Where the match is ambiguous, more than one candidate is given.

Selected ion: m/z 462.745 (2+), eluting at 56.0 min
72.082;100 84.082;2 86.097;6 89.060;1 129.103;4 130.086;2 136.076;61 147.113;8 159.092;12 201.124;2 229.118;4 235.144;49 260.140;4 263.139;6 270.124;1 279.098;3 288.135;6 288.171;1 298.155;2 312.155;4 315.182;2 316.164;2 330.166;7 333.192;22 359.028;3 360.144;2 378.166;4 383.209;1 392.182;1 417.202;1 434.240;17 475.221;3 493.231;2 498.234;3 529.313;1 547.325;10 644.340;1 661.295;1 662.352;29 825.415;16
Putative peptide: VYN(+0.98)ITWK, confident, 99%
Monoisotopic mass: 923.4753 Da | Share of listed intensity explained: 96% | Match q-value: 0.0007 | Measured neutral mass: 923.475 Da | Order not fixed by the main ion series: none
What each peak is: {"immonium V": 72.082, "immonium Y": 136.076, "a2": 235.144, "y5": 662.352, "y2": 333.192, "y3": 434.240, "y6": 825.415, "immonium W": 159.092, "y4": 547.325, "y1": 147.113, "internal N(+0.98)IT": 330.166, "b2": 263.139, "immonium L/I": 86.097, "internal TW": 288.135, "y1-18": 129.103, "internal TW-28": 260.140, "internal N(+0.98)I": 229.118, "internal N(+0.98)IT-18": 312.155, "b3": 378.166, "internal YN(+0.98)": 279.098, "internal YN(+0.98)IT": 493.231, "y1-17": 130.086, "immonium K-17": 84.082, "internal N(+0.98)I-28": 201.124, "y2-18": 315.182, "y2-17": 316.164, "internal YN(+0.98)I": 392.182, "internal TW-18": 270.124, "y5-18": 644.340, "y4-18": 529.313}

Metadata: The sample is from Cricetulus griseus. Sample details: strain: CHO cells; material: cells; extract: cell surface capture N-glycopeptides (biotin hydrazide, streptavidin, PNGaseF release). The digest was prepared with trypsin. Which instrument? Q Exactive HF-X.